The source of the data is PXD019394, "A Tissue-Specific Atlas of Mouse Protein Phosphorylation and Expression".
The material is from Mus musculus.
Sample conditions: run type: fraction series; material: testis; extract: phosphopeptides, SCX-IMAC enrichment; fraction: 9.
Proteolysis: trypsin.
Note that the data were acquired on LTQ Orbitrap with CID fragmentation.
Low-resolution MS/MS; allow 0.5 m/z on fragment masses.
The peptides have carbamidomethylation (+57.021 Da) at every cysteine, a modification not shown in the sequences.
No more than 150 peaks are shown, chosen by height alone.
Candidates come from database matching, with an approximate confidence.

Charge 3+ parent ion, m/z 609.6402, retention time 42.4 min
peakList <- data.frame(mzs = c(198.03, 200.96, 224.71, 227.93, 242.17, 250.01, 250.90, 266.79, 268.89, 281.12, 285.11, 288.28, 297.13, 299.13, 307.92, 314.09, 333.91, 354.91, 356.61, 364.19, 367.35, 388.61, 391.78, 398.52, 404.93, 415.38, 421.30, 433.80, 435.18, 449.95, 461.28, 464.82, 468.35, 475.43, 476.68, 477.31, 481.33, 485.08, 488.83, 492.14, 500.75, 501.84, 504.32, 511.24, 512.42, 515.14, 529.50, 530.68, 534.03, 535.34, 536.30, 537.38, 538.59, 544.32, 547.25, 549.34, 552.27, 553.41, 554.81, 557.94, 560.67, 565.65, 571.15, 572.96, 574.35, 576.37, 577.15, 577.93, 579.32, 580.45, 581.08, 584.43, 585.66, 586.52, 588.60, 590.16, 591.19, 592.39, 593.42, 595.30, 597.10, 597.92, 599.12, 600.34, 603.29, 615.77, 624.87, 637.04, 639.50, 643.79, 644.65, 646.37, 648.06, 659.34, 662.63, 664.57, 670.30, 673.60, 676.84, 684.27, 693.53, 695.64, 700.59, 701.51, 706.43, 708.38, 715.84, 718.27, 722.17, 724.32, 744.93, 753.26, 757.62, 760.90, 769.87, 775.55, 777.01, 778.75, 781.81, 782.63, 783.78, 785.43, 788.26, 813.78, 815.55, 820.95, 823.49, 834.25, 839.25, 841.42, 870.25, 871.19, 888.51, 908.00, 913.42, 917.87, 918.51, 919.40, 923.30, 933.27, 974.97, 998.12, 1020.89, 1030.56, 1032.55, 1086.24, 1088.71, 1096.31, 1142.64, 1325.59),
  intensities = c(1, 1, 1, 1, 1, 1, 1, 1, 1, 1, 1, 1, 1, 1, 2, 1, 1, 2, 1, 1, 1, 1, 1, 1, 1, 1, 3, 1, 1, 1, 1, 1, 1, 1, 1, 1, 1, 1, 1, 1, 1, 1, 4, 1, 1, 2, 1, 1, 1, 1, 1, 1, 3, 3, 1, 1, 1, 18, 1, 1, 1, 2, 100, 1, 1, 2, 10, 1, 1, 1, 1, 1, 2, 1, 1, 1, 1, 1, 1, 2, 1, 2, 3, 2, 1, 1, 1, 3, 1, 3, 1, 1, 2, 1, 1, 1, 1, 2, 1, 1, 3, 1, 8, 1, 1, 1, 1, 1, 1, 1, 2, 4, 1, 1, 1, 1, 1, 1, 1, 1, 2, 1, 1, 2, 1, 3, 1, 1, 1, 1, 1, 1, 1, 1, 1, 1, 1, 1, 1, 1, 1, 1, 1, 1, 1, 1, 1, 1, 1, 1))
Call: EALKIS[Phospho]PS[Phospho]PELNLKK [high, 99%]
Modifications: phosphorylation on S6 and phosphorylation on S8 | Formula: C75H133N19O29P2 | Error: -0.2 ppm
Ions assigned:
- y9 2+, 553.41
- prec-H3PO4 3+, 577.15
- y9-H3PO4 2+, 504.32
- y10 2+, 637.04
- y9-H2O 2+, 544.32
- y7 2+, 421.30
- y11 2+, 693.53
- b10-H2O 2+, 597.92